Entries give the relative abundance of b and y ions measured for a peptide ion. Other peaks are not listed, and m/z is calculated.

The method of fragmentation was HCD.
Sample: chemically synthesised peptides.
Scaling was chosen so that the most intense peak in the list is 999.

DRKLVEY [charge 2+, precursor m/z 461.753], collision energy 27
(182.081, 641) <y1>|(257.161, 11) <b4²⁺>|(272.135, 63) <b2>|(306.695, 137) <b5²⁺>|(311.124, 137) <y2>|(371.216, 579) <b6²⁺>|(400.230, 105) <b3>|(404.240, 379) <y6²⁺>|
(410.192, 32) <y3>|(513.314, 368) <b4>|(612.383, 999) <b5>|(651.371, 21) <y5>|(741.425, 683) <b6>

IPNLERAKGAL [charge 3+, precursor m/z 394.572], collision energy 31
(132.102, 310) <y1>|(203.139, 130) <y2>|(260.160, 40) <y3>|(325.187, 100) <b3>|(372.722, 40) <y7²⁺>|(388.255, 60) <y4>|(429.264, 170) <y8²⁺>|(459.293, 50) <y5>|
(486.285, 539) <y9²⁺>|(525.806, 30) <b10²⁺>|(534.812, 989) <y10²⁺>|(615.394, 170) <y6>|(744.436, 480) <y7>|(857.520, 679) <y8>|(971.563, 999) <y9>

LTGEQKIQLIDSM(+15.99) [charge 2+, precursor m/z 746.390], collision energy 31
(166.053, 939) <y1>|(215.139, 240) <b2>|(253.085, 999) <y2>|(272.160, 10) <b3>|(368.112, 589) <y3>|(401.203, 80) <b4>|(449.753, 40) <b8²⁺>|(481.196, 200) <y4>|
(506.295, 70) <b9²⁺>|(529.262, 100) <b5>|(546.292, 40) <y9²⁺>|(562.837, 20) <b10²⁺>|(594.280, 120) <y5>|(620.351, 40) <b11²⁺>|(657.357, 170) <b6>|(663.867, 10) <b12²⁺>|
(722.339, 70) <y6>|(770.441, 340) <b7>|(898.499, 330) <b8>|(963.518, 60) <y8>|(1011.583, 410) <b9>|(1091.577, 40) <y9>|(1124.667, 290) <b10>|(1239.694, 160) <b11>|
(1277.641, 100) <y11>|(1326.726, 50) <b12>

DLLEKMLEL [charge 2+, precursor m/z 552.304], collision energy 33
(132.102, 749) <y1>|(229.118, 999) <b2>|(261.145, 83) <y2>|(342.202, 194) <b3>|(374.229, 28) <y3>|(438.249, 83) <y7²⁺>|(471.245, 139) <b4>|(505.269, 55) <y4>|
(599.340, 55) <b5>|(633.364, 278) <y5>|(730.380, 278) <b6>|(762.407, 472) <y6>|(843.464, 194) <b7>|(875.491, 527) <y7>|(972.507, 166) <b8>

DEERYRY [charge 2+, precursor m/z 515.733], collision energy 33
(182.081, 430) <y1>|(245.077, 180) <b2>|(329.177, 210) <y4²⁺>|(338.182, 80) <y2>|(393.698, 759) <y5²⁺>|(425.196, 140) <b6²⁺>|(458.220, 999) <y6²⁺>|(501.246, 190) <y3>|
(530.221, 90) <b4>|(693.284, 40) <b5>

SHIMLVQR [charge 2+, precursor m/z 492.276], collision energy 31
(175.119, 150) <y1>|(225.098, 999) <b2>|(303.178, 30) <y2>|(338.182, 230) <b3>|(402.246, 40) <y3>|(405.221, 10) <b7²⁺>|(469.223, 30) <b4>|(515.330, 100) <y4>|
(646.370, 120) <y5>|(759.455, 80) <y6>

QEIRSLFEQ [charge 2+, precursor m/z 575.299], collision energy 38
(147.076, 999) <y1>|(258.108, 689) <b2>|(276.119, 80) <y2>|(307.666, 30) <b5²⁺>|(371.193, 30) <b3>|(502.264, 50) <b8²⁺>|(511.269, 50) <y8²⁺>|(527.294, 70) <b4>|
(727.410, 280) <b6>|(779.405, 130) <y6>|(874.478, 360) <b7>|(892.489, 350) <y7>|(1003.521, 280) <b8>|(1021.531, 90) <y8>